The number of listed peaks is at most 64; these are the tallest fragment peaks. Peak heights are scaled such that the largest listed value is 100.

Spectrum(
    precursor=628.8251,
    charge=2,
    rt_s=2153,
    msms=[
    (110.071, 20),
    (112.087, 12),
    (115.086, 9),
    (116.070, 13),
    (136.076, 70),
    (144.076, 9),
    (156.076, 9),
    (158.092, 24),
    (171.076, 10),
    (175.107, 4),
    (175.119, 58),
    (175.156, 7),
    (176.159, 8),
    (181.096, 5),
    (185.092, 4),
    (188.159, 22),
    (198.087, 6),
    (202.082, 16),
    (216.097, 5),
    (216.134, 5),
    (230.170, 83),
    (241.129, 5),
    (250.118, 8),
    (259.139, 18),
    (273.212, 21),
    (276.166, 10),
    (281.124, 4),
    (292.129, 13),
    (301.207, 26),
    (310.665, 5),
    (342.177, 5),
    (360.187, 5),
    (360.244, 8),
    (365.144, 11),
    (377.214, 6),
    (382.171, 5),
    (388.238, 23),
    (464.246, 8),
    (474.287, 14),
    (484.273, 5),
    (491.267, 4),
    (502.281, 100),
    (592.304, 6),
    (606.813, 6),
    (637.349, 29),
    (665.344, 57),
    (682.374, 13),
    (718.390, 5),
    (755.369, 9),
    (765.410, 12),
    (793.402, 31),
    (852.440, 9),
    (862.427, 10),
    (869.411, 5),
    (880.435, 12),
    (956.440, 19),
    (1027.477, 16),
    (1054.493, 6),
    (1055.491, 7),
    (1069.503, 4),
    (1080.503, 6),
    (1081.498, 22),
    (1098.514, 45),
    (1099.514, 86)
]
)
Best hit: [TMT6plex]-ASNYQSTTR
ID confidence: high, 99%
Formula: C49[13C]4H86N15[15N]O19; Calculated monoisotopic mass: 1255.6360 Da; Precursor mass error: -0.3 ppm; Matched intensity: 66%; Bonds covered: 8 of 8; Source protein: Cilia- and flagella-associated protein 20 (CFAP20, Q9Y6A4); Measured neutral mass: 1255.636 Da
Ions assigned:
mz,ion
112.087,immonium R-NH3
136.076,immonium Y
158.092,y1-NH3
175.119,y1
198.087,QS-H2O internal
202.082,SN internal
216.097,QS internal
230.170,intact tag
259.139,y2-NH3
273.212,a1
276.166,y2
292.129,YQ internal
301.207,b1
360.187,y3-NH3
360.244,a2
365.144,SNY internal
377.214,y3
388.238,b2
464.246,y4
474.287,a3
484.273,b3-H2O
502.281,b3
592.304,y5
637.349,a4
665.344,b4
755.369,y6
765.410,a5
793.402,b5
852.440,a6
862.427,b6-H2O
869.411,y7
880.435,b6
956.440,y8

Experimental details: Biological source: Homo sapiens. Experimental condition: strain: KKU-213; material: biliary tract cancer cells; extract: whole proteome. The protein sample was treated with trypsin for digestion. Measured on Q Exactive.